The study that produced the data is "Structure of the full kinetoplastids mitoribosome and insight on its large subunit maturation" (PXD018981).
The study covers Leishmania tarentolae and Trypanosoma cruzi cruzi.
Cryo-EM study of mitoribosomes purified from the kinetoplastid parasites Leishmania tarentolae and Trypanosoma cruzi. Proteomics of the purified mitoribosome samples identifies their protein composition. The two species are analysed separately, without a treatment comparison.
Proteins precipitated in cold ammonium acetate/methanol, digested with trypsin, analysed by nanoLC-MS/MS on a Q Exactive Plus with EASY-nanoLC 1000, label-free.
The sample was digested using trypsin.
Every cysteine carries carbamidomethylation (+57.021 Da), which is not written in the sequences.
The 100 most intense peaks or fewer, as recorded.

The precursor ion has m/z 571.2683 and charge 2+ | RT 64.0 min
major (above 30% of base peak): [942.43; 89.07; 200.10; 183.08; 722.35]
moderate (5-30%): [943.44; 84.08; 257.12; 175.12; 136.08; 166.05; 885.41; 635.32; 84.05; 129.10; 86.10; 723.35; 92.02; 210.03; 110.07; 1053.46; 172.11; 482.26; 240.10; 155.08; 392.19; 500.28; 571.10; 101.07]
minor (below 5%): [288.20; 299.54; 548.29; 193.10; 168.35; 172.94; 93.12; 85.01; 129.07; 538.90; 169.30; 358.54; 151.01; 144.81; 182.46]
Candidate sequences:
* AQGYSSEMLR (0.99)
Modifications: none
Chemical formula: C47H76N14O17S
Calculated monoisotopic mass: 1140.5234 Da
Matched intensity: 65%
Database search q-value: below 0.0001
From protein: Uncharacterized protein (LtaPh_2808600, A0A640KKI8)
Residues: 469-478
Precursor neutral mass: 1140.522 Da
Annotated peaks:
y1 175.12
y2 288.20
y4 548.29
y5 635.32
y6 722.35
y7 885.41
y8 942.43
b2 200.10
b3 257.12
y9-NH3 1053.46
b2-NH3 183.08
b3-NH3 240.10
a2 172.11
imm E-H2O 84.05
imm L/I 86.10
imm Q 101.07
imm Y 136.08
y6+i 723.35
y8+i 943.44